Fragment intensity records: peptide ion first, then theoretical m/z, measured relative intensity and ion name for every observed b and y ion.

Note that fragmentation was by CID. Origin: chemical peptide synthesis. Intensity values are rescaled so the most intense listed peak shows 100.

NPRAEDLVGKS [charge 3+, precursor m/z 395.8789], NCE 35
195.621=10.0 <y4++>;212.103=15.0 <b2>;220.124=2.0 <b4++>;234.145=3.0 <y2>;252.163=11.0 <y5++>;284.646=20.0 <b5++>;291.166=72.0 <y3>;309.676=4.0 <y6++>;342.159=23.0 <b6++>;368.204=5.0 <b3>;
374.198=5.0 <y7++>;390.235=100.0 <y4>;409.716=2.0 <y8++>;439.241=7.0 <b4>;448.235=30.0 <b8++>;476.746=2.0 <b9++>;487.767=14.0 <y9++>;503.319=10.0 <y5>;536.293=29.0 <y10++>;540.793=5.0 <b10++>;
568.284=6.0 <b5>;618.346=9.0 <y6>;683.311=15.0 <b6>;796.395=14.0 <b7>

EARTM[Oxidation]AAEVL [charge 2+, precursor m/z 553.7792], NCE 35
231.170=10.0 <y2>;360.213=2.0 <y3>;374.176=2.0 <b7++>;431.250=2.0 <y4>;438.698=27.0 <b8++>;458.236=2.0 <b4>;488.232=100.0 <b9++>;489.258=22.0 <y9++>;502.287=1.0 <y5>;676.308=2.0 <b6>;
747.345=6.0 <b7>;750.370=1.0 <y7>;876.388=31.0 <b8>;975.456=6.0 <b9>

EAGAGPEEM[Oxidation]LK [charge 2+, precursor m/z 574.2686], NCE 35
201.087=1.0 <b2>;258.108=4.0 <b3>;260.197=3.0 <y2>;329.146=6.0 <b4>;381.689=9.0 <y6++>;386.167=5.0 <b5>;407.232=9.0 <y3>;410.199=16.0 <y7++>;445.718=14.0 <y8++>;474.229=35.0 <y9++>;
509.747=4.0 <y10++>;536.275=12.0 <y4>;665.317=4.0 <y5>;762.370=60.0 <y6>;819.392=100.0 <y7>;888.340=1.0 <b9>;890.429=4.0 <y8>;947.450=14.0 <y9>;1001.424=3.0 <b10>

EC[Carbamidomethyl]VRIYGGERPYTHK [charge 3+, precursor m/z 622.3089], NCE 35
522.765=1.2 <y9++>;604.296=8.6 <y10++>;610.796=59.3 <b10++>;645.336=1.2 <y5>;660.838=1.2 <y11++>;740.854=2.5 <b12++>;791.378=21.0 <b13++>;859.907=100.0 <b14++>;1064.483=2.5 <b9>